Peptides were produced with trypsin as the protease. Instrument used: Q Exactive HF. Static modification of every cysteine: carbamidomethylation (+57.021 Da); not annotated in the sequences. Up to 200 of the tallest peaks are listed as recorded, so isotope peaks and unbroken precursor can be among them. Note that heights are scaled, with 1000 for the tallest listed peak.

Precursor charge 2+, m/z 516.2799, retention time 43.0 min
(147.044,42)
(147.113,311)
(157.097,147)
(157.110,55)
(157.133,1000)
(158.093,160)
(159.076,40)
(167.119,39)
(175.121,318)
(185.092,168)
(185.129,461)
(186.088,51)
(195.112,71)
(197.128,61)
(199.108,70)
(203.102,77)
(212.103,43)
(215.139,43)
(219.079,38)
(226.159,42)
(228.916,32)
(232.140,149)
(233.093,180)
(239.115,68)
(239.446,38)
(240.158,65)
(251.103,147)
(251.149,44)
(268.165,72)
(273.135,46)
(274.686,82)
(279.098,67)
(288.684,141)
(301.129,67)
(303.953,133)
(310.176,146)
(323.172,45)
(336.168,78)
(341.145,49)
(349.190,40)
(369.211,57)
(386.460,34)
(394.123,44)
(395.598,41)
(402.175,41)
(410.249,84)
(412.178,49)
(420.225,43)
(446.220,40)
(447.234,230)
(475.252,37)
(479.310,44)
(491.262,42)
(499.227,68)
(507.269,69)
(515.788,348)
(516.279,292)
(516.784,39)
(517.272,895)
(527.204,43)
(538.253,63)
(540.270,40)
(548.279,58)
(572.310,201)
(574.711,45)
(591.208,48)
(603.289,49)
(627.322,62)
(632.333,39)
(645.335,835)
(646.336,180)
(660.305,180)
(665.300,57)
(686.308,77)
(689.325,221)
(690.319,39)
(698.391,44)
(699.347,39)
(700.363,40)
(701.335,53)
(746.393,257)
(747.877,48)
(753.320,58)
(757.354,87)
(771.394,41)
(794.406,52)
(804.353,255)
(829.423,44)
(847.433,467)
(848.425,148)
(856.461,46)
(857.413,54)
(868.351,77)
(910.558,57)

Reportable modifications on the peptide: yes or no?
No.

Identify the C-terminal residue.
Lysine, i.e. K.

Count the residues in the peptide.
Number of residues: 9.

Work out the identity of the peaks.
147.113: y1 +K, 310.176: y2 +Y, 447.234: y3 +H, 548.279: y4 +T, 645.335: y5 +P, 323.172: y5^2, 746.393: y6 +T, 847.433: y7 +T, 185.129: b2 +AL, 627.322: y5-H2O, 829.423: y7-H2O, 167.119: b2-H2O, 268.165: b3-H2O, 369.211: b4-H2O, 157.133: a2, 507.269: p-H2O^2, 516.279: p^2, 185.092: TT-H2O internal, 197.128: LT-H2O internal, 199.108: TP internal, 203.102: TT internal, 215.139: LT internal, 239.115: TH internal, 273.135: HY-CO internal, 301.129: HY internal, 336.168: PTH internal, 402.175: THY internal, 499.227: PTHY internal, 516.784: p^2 isotope, 646.336: y5 isotope

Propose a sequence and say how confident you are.
ALTTPTHYK (99%)

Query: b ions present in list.
b2.

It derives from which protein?
Nuclear pore complex protein Nup98-Nup96 (NUP98, P52948), residues 543 to 551.

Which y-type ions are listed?
y1, y2, y3, y4, y5, y6 and y7.

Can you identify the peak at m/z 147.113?
What appears at m/z 147.113 is y1, namely the last residue (K), charge 1+.